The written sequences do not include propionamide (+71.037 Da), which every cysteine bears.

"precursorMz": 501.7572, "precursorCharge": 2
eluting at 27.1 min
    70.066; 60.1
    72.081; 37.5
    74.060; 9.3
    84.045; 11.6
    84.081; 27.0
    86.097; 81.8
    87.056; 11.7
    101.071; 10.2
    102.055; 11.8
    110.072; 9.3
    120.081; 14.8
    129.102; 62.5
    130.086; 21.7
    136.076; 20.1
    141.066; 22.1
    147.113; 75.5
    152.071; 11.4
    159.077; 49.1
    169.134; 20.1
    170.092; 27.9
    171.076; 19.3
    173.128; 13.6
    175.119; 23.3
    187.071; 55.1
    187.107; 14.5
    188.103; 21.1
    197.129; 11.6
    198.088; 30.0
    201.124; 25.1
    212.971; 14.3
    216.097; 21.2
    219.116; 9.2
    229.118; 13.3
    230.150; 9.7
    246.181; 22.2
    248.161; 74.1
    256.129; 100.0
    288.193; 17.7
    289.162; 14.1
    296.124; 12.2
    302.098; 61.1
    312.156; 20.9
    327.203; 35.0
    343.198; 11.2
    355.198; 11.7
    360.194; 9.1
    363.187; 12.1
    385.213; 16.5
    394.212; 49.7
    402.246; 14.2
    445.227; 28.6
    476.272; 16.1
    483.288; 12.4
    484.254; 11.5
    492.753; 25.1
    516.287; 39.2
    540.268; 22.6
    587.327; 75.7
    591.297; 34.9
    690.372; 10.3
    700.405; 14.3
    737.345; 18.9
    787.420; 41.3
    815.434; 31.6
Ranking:
#1 QSPVDIDTK - confident, 99%
Mods: none | Elemental formula: C42H71N11O17 | Monoisotopic mass: 1001.5029 Da | Error: -3.1 ppm | Matched intensity: 47% | Cleavages seen: 7 of 8 | Source protein: Carbonic anhydrase 2 (CA2, P00921) | Position in protein: 28-36 | Protein's organism: Bos taurus | Precursor neutral mass: 1001.500 Da
Matched peaks: [(147.113, "y1"), (248.161, "y2"), (363.187, "y3"), (476.272, "y4"), (591.297, "y5"), (690.372, "y6"), (787.420, "y7"), (394.212, "y7^2"), (216.097, "b2"), (129.102, "y1-H2O"), (130.086, "y1-NH3"), (230.150, "y2-H2O"), (198.088, "b2-H2O"), (296.124, "b3-NH3"), (737.345, "b7-H2O"), (101.071, "a1"), (188.103, "a2"), (492.753, "precursor-H2O^2"), (312.156, "internal PVD"), (540.268, "internal PVDID"), (70.066, "imm. P"), (72.081, "imm. V"), (74.060, "imm. T"), (84.045, "imm. Q-NH3"), (84.081, "imm. K-NH3"), (86.097, "imm. L/I")]
Likely also present: GEDLANINR, charge 2, m/z 501.25; its peaks: y1 175.119, b2 187.071, y2 289.162, b3 302.098, y3 402.246, y4 516.287, y5 587.327, y7 815.434

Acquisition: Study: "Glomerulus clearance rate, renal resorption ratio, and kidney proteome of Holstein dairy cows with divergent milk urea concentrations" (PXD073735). Taxon: Bos taurus. The sample: strain: German Holstein; material: kidney cortex and medulla; medium: total mixed ration, 15% crude protein. Proteins were proteolysed with trypsin. The experiment used Q Exactive HF as its mass spectrometer.